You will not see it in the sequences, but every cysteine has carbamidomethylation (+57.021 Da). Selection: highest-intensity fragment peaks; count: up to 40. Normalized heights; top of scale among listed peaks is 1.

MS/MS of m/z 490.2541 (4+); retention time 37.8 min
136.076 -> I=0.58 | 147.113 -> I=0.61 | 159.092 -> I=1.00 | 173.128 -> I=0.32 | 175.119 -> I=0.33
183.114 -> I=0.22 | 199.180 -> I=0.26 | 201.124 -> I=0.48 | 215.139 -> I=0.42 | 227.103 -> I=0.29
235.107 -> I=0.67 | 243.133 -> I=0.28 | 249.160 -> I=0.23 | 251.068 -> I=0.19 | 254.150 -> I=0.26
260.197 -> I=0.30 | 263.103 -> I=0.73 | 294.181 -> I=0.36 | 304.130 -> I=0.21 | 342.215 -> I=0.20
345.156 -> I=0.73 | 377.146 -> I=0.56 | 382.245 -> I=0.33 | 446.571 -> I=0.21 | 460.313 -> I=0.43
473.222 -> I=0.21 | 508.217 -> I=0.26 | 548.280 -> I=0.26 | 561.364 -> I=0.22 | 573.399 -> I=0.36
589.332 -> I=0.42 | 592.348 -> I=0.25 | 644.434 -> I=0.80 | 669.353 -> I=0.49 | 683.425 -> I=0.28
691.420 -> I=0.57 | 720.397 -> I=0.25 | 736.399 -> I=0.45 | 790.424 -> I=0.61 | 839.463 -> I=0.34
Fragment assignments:
| m/z | ion |
|---|---|
| 147.113 | y_1 |
| 294.181 | y_2 |
| 790.424 | y_6 |
| 669.353 | y_11++ |
| 446.571 | y_11+++ |
| 345.156 | b_3 |
| 508.217 | b_4 |
| 548.280 | PELAH internal |
| 136.076 | imm Y |
| 159.092 | imm W |
Potential peptides:
1) TGWYLPELAHPYHVFK, probability 0.90
Molecular formula: C97H132N22O22 | Calculated mass: 1956.9887 Da | Precursor mass error: -0.7 ppm | Neutral mass: 1956.987 Da

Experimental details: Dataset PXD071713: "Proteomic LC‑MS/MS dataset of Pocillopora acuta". The sample is from Pocillopora acuta. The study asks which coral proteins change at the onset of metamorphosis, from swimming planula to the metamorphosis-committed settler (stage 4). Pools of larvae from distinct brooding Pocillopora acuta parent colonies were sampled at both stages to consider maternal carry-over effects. Conditions of this sample: material: whole larvae (pool of 10); time: stage 4 settler. Proteolysis was carried out with trypsin. Mass spectrometer Q Exactive HF, fragmentation HCD.